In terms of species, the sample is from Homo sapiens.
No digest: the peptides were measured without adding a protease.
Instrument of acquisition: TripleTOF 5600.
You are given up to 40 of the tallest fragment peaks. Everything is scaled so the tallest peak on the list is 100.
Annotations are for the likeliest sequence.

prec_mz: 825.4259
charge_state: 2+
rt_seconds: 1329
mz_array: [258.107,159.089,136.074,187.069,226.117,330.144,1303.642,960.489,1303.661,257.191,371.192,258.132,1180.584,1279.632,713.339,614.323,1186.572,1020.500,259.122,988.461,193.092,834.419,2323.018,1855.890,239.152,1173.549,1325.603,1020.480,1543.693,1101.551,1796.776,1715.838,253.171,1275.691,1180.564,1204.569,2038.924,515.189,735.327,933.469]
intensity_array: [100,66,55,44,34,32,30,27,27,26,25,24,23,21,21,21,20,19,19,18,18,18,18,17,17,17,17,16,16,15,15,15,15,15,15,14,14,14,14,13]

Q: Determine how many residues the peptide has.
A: It contains 16 residues.

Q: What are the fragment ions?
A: y9 960.489 | y11 +GY 1180.564 | y12 +V 1279.632 | b2 +DA 187.069 | b3 +A 258.107 | b4 +I 371.192 | b9 933.469 | b10 +S 1020.500 | b12 +PS 1204.569 | b13 +V 1303.661 | b12-H2O 1186.572 | immonium Y 136.074 | immonium W 159.089

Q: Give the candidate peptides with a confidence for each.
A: DAAIVGYKDSPSVWAA (confident, 99%)

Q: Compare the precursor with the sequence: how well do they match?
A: We calculate m/z 825.4121, so the error is +16.7 ppm.

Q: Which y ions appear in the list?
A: y9, y11 and y12.

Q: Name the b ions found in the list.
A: b2, b3, b4, b9, b10, b12 and b13.

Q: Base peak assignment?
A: The annotation at m/z 258.107 is b3, which stands for the first 3 residues (DAA), charge 1+.